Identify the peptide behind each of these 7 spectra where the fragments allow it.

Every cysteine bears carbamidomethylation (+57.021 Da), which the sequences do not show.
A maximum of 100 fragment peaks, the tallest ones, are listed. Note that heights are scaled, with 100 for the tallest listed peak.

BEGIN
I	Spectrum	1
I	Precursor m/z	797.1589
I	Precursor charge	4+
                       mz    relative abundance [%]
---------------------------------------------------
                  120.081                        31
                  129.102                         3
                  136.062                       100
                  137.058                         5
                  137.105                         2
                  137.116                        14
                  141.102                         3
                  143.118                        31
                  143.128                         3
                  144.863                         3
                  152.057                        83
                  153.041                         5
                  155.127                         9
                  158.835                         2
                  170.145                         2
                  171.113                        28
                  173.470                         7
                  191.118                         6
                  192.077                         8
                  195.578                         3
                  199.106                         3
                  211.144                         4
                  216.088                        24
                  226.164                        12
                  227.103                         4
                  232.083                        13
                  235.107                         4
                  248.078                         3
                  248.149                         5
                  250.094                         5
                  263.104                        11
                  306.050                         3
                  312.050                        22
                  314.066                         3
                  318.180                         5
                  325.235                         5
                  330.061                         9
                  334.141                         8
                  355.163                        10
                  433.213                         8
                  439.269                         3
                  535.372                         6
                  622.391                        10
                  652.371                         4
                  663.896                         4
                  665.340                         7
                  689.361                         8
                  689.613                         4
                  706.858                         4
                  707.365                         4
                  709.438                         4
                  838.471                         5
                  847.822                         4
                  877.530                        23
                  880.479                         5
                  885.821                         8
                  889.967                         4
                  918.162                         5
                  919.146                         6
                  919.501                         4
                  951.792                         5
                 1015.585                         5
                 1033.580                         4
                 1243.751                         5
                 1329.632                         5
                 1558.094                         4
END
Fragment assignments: no assignments
Shortlist: no reliable match

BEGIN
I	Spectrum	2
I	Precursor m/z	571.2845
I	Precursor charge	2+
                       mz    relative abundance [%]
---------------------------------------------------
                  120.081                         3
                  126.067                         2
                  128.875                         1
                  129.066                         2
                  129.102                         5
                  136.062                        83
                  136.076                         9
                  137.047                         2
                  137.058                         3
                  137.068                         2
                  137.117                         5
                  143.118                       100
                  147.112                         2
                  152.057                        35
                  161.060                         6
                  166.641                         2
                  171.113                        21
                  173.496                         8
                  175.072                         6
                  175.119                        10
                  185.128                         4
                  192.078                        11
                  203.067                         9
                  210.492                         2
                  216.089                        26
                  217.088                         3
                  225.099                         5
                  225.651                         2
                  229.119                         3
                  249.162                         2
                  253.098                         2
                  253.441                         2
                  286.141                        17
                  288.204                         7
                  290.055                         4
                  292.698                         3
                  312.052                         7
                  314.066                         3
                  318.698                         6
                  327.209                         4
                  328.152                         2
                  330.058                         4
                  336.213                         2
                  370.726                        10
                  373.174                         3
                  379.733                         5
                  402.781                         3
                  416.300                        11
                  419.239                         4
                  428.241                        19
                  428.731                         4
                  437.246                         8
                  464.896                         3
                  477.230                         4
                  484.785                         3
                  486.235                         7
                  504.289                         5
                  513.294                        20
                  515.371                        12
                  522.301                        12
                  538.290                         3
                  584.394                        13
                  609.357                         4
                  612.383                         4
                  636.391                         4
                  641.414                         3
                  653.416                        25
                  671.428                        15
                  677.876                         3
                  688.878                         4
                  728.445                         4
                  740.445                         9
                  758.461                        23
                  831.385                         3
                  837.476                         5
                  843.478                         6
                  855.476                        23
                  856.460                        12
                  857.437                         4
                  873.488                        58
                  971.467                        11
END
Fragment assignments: 143.118 is a2, 171.113 is b2, 175.072 is internal SS, 175.119 is y1, 203.067 is internal DS, 229.119 is internal ID, 286.141 is b3, 288.204 is y2, 292.698 is y5-H3PO4 2+, 336.213 is y6-H3PO4 2+, 373.174 is b4, 379.733 is y7-H3PO4 2+, 416.300 is y3, 437.246 is y8-H3PO4 2+, 477.230 is y8-H2O 2+, 486.235 is y8 2+, 515.371 is y4, 522.301 is p-H3PO4 2+, 584.394 is y5-H3PO4, 671.428 is y6-H3PO4, 758.461 is y7-H3PO4, 873.488 is y8-H3PO4, 971.467 is y8
Shortlist:
1. GIDSSS[+79.9663]VKLR 98%
Modifications: phosphorylation on S6 | Chemical formula: C44H81N14O19P | Precursor error: +0.4 ppm | From protein: Wee1-like protein kinase (WEE1, P30291) | Stretches of unproven order: G1-I2, S5-S6

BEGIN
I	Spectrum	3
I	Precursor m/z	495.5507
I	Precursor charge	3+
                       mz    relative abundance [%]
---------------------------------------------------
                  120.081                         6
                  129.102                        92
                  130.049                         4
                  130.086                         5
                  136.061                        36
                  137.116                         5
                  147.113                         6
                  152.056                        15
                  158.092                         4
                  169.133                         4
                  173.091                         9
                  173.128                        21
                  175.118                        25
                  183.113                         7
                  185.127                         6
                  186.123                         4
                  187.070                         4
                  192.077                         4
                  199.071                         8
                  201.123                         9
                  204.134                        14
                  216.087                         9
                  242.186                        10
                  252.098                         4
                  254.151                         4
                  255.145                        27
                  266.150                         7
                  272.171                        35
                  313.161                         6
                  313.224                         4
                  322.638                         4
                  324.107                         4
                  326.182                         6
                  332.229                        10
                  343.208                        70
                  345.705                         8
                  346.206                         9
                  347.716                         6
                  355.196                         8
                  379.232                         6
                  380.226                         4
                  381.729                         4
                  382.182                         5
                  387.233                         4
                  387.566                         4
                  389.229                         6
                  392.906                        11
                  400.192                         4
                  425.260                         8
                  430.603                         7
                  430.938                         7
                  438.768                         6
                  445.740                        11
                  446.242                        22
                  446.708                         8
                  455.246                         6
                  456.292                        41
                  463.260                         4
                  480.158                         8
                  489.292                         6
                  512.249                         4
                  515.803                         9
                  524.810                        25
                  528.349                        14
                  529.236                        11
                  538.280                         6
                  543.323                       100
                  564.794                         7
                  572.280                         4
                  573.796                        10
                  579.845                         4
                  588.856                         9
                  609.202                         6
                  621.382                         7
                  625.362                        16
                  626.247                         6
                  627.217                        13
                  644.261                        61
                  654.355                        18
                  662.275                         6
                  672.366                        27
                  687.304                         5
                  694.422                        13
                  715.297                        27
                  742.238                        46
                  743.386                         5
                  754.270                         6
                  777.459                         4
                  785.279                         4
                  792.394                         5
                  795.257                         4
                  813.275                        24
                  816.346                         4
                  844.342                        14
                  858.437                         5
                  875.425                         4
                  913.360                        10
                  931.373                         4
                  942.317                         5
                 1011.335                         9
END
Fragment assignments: 158.092 is y1-NH3, 173.128 is internal SL-CO, 175.118 is y1, 183.113 is internal SL-H2O, 185.127 is internal LA, 187.070 is internal DA, 201.123 is internal SL, 255.145 is y2-NH3, 272.171 is y2, 313.161 is b3-H3PO4, 322.638 is b6-H3PO4 2+, 324.107 is b2, 326.182 is y3-NH3, 343.208 is y3, 400.192 is b4-H3PO4, 456.292 is y4, 480.158 is b4-H2O, 529.236 is b5-H3PO4, 543.323 is y5, 609.202 is b5-H2O, 627.217 is b5, 644.261 is b6-H3PO4, 654.355 is y6-H2O, 672.366 is y6, 715.297 is b7-H3PO4, 742.238 is b6, 785.279 is a7, 795.257 is b7-H2O, 813.275 is b7, 844.342 is b8-H3PO4, 858.437 is y8, 931.373 is b9-H3PO4, 942.317 is b8, 1011.335 is b9-H2O
Shortlist:
1. RS[+79.9663]SSEDAESLAPR 75%
2. RSS[+79.9663]SEDAESLAPR 20%
The doubt is over which residue is modified.
From protein: La-related protein 7 (LARP7, Q4G0J3)

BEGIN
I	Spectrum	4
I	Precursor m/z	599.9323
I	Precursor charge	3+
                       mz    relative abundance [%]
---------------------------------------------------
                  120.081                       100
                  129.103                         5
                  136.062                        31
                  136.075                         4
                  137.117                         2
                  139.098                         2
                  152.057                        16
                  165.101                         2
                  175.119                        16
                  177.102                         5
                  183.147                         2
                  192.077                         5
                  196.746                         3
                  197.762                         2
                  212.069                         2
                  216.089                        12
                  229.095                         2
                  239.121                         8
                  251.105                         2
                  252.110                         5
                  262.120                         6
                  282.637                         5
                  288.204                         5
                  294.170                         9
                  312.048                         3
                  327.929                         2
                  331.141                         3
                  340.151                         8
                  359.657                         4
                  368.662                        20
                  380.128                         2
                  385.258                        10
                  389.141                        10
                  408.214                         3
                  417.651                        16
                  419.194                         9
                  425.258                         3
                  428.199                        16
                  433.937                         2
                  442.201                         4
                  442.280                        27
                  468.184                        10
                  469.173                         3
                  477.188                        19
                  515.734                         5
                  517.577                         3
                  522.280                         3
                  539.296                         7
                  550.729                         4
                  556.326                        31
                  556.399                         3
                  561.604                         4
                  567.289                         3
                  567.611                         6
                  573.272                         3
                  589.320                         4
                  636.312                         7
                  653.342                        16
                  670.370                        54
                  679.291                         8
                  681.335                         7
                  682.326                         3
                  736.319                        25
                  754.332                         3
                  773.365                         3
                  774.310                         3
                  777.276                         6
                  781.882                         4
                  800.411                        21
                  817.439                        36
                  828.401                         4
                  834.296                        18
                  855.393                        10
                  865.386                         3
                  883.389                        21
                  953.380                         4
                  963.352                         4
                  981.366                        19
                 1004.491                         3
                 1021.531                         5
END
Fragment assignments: 120.081 is Imm-F, 175.119 is y1, 229.095 is internal NN, 239.121 is b4-H3PO4 2+, 252.110 is internal HN, 262.120 is internal FN, 282.637 is b5-H3PO4 2+, 288.204 is y2, 294.170 is b2, 340.151 is b6-H3PO4 2+, 368.662 is b7-H3PO4 2+, 385.258 is y3, 389.141 is b6 2+, 408.214 is b3, 417.651 is b7 2+, 425.258 is y4-NH3, 442.201 is b8-H3PO4 2+, 442.280 is y4, 515.734 is b9-H3PO4 2+, 539.296 is y5-NH3, 556.326 is y5, 653.342 is y6-NH3, 670.370 is y6, 679.291 is b6-H3PO4, 736.319 is b7-H3PO4, 777.276 is b6, 800.411 is y7-NH3, 817.439 is y7, 834.296 is b7, 883.389 is b8-H3PO4, 953.380 is a8, 963.352 is b8-H2O, 981.366 is b8, 1021.531 is y9
Shortlist:
1. RHNS[+79.9663]SDGFFNNGPLR 90%
2. RHNSS[+79.9663]DGFFNNGPLR 10%
The doubt is over which residue is modified.
Modifications: phosphorylation on S4 | Chemical formula: C73H109N26O26P | Precursor error: +0.4 ppm | From protein: Vasculin-like protein 1 (GPBP1L1, Q9HC44) | Stretches of unproven order: R1-H2, S4-D6

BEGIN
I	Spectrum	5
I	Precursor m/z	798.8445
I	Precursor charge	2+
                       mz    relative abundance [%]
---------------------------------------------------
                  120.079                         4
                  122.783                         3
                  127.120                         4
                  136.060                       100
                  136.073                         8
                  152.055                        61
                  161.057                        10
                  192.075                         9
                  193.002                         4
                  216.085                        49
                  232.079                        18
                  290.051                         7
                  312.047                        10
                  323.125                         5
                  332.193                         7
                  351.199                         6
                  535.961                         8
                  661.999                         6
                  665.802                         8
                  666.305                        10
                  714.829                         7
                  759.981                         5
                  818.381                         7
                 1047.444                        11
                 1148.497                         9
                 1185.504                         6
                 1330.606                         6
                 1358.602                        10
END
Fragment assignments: no assignments
Shortlist: unknown

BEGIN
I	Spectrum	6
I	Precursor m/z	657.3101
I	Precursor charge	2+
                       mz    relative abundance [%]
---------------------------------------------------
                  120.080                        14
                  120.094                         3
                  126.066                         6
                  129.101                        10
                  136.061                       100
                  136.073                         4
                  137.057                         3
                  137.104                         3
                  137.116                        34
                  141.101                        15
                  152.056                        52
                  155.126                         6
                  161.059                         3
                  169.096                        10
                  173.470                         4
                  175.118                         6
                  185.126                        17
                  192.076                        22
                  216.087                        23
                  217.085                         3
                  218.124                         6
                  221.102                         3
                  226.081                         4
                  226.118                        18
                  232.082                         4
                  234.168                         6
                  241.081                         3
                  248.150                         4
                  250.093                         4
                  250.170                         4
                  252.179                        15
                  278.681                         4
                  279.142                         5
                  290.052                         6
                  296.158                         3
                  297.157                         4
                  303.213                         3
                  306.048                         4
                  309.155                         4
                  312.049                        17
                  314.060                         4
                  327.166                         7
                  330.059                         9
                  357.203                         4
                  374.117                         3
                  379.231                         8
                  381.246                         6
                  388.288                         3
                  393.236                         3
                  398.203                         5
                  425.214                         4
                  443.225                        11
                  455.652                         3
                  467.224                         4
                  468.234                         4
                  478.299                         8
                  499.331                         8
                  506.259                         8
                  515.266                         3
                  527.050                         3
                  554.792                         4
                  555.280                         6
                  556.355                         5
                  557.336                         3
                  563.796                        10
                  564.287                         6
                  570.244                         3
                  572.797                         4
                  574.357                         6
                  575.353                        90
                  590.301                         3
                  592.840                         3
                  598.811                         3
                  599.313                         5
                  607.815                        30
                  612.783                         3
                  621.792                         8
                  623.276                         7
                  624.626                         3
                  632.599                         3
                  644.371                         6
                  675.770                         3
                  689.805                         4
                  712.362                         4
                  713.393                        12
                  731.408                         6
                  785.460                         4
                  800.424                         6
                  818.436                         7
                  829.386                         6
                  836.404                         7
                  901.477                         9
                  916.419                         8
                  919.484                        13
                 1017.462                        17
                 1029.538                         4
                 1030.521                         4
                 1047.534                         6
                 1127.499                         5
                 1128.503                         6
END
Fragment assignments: 141.101 is a2, 169.096 is b2, 185.126 is y1, 279.142 is b3-H2O, 297.157 is b3, 309.155 is internal PQT-H2O, 327.166 is internal PQT, 381.246 is y3, 398.203 is b4, 467.224 is b5-H2O, 478.299 is y4, 572.797 is y11-H3PO4 2+, 575.353 is y5, 612.783 is y11-H2O 2+, 621.792 is y11 2+, 644.371 is y6-H3PO4, 731.408 is y7-H3PO4, 818.436 is y8-H3PO4, 829.386 is y7, 916.419 is y8, 919.484 is y9-H3PO4, 1017.462 is y9, 1047.534 is y10-H3PO4, 1127.499 is y10-H2O, 1128.503 is y10-NH3
Shortlist:
1. APQTSSS[+79.9663]PPPVR[+10.0083] 90%
2. APQTSS[+79.9663]SPPPVR[+10.0083] 10%
The doubt is over which residue is modified.
Modifications: phosphorylation on S7 and a heavy SILAC label on R12 | Chemical formula: C46[13C]6H87N12[15N]4O21P | Precursor error: +0.3 ppm | From protein: Serine/arginine repetitive matrix protein 1 (SRRM1, Q8IYB3) | Stretches of unproven order: S6-S7, P10-V11

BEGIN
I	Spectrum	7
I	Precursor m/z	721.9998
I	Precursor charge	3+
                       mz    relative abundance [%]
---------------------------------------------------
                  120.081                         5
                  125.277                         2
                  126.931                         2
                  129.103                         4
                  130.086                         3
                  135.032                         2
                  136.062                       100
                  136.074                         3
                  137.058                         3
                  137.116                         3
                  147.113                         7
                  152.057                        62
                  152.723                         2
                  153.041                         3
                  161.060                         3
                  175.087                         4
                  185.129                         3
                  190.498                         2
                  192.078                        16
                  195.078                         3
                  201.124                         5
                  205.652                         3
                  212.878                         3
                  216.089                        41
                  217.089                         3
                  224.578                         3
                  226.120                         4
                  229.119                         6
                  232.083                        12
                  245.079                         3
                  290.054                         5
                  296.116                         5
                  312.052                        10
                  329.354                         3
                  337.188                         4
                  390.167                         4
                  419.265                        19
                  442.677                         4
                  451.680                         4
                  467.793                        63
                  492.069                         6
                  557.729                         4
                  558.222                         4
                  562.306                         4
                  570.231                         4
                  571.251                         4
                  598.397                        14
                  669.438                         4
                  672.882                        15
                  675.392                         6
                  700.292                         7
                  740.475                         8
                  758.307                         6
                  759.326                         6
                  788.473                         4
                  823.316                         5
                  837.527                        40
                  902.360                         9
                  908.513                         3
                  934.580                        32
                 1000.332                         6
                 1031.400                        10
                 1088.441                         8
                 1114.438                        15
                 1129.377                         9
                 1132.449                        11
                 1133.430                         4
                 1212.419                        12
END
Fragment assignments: 129.103 is y1-H2O, 130.086 is y1-NH3, 147.113 is y1, 337.188 is internal PPAA, 419.265 is y8 2+, 451.680 is b8-H3PO4 2+, 467.793 is y9 2+, 562.306 is internal PPAAPQ, 571.251 is b5-H3PO4, 598.397 is y5, 669.438 is y6, 700.292 is b6-H3PO4, 740.475 is y7, 837.527 is y8, 902.360 is b8-H3PO4, 934.580 is y9, 1000.332 is b8, 1031.400 is b9-H3PO4, 1129.377 is b9, 1132.449 is b10-H3PO4, 1212.419 is b10-H2O
Shortlist:
1. RESES[+79.9663]ESDETPPAAPQLIK 55%
2. RES[+79.9663]ESESDETPPAAPQLIK 30%
3. RESESES[+79.9663]DETPPAAPQLIK 15%
The doubt is over which residue is modified.
From protein: H/ACA ribonucleoprotein complex subunit DKC1 (DKC1, O60832)

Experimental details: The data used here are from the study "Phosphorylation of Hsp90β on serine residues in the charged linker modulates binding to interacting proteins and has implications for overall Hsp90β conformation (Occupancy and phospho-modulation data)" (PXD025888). The sample derives from Homo sapiens. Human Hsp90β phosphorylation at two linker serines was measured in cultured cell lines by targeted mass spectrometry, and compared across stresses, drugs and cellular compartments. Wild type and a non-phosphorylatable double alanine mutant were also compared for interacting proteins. What were the spectra measured on? Orbitrap Fusion.